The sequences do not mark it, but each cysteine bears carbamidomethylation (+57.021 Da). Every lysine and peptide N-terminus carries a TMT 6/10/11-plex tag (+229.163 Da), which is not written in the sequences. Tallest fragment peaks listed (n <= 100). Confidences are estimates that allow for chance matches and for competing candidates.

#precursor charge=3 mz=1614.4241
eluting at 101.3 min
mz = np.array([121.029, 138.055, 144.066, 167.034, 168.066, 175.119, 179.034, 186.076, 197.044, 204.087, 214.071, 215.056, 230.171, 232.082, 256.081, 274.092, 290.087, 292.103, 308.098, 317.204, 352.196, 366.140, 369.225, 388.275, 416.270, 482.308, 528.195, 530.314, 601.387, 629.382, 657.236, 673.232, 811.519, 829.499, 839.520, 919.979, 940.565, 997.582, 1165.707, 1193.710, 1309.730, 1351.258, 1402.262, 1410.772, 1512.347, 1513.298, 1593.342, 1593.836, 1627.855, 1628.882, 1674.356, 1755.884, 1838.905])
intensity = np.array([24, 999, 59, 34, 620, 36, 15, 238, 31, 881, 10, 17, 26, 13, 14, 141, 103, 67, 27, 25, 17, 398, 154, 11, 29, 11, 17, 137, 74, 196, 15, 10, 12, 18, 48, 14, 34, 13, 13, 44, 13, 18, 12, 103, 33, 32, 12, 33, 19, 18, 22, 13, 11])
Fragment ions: nothing assigned
Assignment: no confident match

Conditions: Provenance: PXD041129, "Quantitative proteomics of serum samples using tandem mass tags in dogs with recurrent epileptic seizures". Sampled organism(s): Canis lupus. The digesting enzyme was trypsin. The mass spectrometer was Q Exactive.